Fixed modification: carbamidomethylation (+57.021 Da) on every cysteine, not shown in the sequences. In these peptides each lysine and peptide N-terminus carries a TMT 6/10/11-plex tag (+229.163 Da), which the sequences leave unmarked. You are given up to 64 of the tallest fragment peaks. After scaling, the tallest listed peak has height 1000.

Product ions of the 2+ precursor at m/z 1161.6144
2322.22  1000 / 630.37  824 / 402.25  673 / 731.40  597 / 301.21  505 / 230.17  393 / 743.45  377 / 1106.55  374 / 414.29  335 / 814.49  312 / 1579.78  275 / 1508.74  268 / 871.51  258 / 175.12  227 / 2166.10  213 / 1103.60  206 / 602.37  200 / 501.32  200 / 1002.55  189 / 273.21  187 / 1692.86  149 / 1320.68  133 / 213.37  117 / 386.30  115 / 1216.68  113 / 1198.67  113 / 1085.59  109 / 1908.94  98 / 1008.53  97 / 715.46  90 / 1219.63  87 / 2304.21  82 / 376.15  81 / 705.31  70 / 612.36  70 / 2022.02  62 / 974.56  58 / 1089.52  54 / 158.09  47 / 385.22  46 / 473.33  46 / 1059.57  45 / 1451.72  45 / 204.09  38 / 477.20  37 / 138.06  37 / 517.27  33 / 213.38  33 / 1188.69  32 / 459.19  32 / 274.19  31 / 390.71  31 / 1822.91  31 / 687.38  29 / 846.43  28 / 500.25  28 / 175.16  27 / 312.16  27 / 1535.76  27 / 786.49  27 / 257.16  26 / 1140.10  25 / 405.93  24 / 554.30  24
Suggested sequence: ALSEIAGMTLPYDTLDQVR
Probability: 0.99
Calculated mass: 2321.2140 Da | Error: +0.1 ppm | Cleavages seen: 17 of 18 | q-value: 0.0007 | Species: Homo sapiens | Neutral mass: 2321.214 Da | Residues whose order the peaks leave open: P11-Y12
Annotated peaks: 158.09 (y1-NH3), 175.12 (y1), 230.17 (cleaved tag), 257.16 (y2-NH3), 273.21 (a1), 274.19 (y2), 301.21 (b1), 376.15 (int(PYD)), 385.22 (y3-NH3), 386.30 (a2), 402.25 (y3), 414.29 (b2), 473.33 (a3), 477.20 (int(PYDT)), 500.25 (y4-NH3), 501.32 (b3), 517.27 (y4), 602.37 (a4), 612.36 (b4-H2O), 630.37 (b4), 705.31 (int(PYDTLD)), 715.46 (a5), 731.40 (y6), 743.45 (b5), 786.49 (a6), 814.49 (b6), 846.43 (y7), 871.51 (b7), 974.56 (a8), 1002.55 (b8), 1085.59 (b9-H2O), 1089.52 (y9-NH3), 1103.60 (b9), 1106.55 (y9), 1188.69 (a10), 1198.67 (b10-H2O), 1216.68 (b10), 1219.63 (y10), 1320.68 (y11), 1451.72 (y12), 1508.74 (y13), 1579.78 (y14), 1692.86 (b14), 1908.94 (y17), 2022.02 (y18), 2322.22 (p)

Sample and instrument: The analysed material came from Homo sapiens. The sample: material: esophageal biopsy; multiplexed: Barrett's esophagus, paired adjacent normal and non-Barrett's control biopsies. Peptides were produced with trypsin as the protease. Tandem mass spectra were obtained on Q Exactive HF-X. Fragment peaks have been charge-reduced to 1+ wherever their charge could be determined.